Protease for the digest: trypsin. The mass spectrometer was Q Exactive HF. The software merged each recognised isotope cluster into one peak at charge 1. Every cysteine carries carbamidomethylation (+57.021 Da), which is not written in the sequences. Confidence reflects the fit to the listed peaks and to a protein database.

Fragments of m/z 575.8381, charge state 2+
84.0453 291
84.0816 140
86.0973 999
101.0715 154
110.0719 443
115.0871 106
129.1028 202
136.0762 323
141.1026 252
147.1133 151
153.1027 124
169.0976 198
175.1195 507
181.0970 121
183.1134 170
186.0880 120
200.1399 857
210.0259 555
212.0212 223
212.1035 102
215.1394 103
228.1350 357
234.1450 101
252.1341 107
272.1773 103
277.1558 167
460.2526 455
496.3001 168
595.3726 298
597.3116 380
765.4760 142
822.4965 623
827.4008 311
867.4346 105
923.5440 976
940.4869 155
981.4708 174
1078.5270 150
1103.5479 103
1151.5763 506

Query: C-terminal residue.
That is arginine (R).

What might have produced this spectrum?
NLTGGIVALHR (confidence 0.99)

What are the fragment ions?
86.0973 -> immonium L/I, 110.0719 -> immonium H, 175.1195 -> y1, 200.1399 -> a2, 215.1394 -> int. LT, 228.1350 -> b2, 496.3001 -> y4, 595.3726 -> y5, 765.4760 -> y7, 822.4965 -> y8, 923.5440 -> y9

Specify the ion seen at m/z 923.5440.
m/z 923.5440 is y9: the last 9 residues (TGGIVALHR), charge 1+.